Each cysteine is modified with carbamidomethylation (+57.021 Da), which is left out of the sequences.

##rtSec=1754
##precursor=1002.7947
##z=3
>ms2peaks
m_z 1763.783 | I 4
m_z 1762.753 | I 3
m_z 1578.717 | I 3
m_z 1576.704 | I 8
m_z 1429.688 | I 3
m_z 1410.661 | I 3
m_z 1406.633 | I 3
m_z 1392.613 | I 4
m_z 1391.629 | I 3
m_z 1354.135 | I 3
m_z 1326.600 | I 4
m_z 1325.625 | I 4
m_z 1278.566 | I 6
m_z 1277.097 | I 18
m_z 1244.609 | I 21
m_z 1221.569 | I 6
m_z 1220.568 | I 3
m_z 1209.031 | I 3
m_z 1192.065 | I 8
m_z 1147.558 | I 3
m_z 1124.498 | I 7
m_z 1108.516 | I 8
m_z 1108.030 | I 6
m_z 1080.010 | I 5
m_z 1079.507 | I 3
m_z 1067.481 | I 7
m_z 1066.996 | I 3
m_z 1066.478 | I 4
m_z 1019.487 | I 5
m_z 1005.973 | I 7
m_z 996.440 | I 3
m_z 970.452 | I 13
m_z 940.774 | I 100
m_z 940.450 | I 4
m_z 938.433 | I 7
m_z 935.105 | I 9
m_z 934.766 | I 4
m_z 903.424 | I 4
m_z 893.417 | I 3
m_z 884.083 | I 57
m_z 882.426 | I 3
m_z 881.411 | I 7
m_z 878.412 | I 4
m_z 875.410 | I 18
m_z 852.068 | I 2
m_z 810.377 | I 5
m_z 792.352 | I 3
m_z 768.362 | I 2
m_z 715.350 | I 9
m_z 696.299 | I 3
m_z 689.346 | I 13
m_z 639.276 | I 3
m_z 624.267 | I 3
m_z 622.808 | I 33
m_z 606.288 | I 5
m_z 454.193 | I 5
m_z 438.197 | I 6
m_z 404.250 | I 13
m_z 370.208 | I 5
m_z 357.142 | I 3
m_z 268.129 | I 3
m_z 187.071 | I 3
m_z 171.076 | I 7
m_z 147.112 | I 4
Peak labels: y1 = 147.112, y4 = 404.250, y7 = 689.346, y9 = 875.410, y13 = 1244.609, y13(2+) = 622.808, y15 = 1429.688, y15(2+) = 715.350, y19(2+) = 893.417, y21(2+) = 970.452, y22(2+) = 1005.973, y23(2+) = 1079.507, y26(2+) = 1192.065, y27(2+) = 1220.568, y28(2+) = 1277.097, y29(2+) = 1325.625, y30(2+) = 1354.135, y31(2+) = 1410.661, y31(3+) = 940.774, b2 = 187.071, b4 = 357.142, b5 = 454.193, b7 = 624.267, b9 = 792.352, b11 = 996.440, b12 = 1067.481, b13 = 1124.498, b16 = 1391.629, b20 = 1762.753, b24(2+) = 1066.478, internal P[Oxidation]G = 171.076, internal P[Oxidation]GP = 268.129, internal P[Oxidation]GAK = 370.208, internal P[Oxidation]GPP[Oxidation]G = 438.197, y23(2+) isotope = 1080.010
Possible peptides:
1. GEP[Oxidation]GPP[Oxidation]GPAGFAGPP[Oxidation]GADGQP[Oxidation]GAKGEP[Oxidation]GDTGVK	75%

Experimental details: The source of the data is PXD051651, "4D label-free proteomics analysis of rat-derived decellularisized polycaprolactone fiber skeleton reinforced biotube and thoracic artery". In terms of species, the sample is from Rattus norvegicus. Sample details: material: decellularized polycaprolactone fiber reinforced biotube. The proteins underwent trypsin digestion. MS2 spectra: HCD, acquired on Orbitrap Fusion.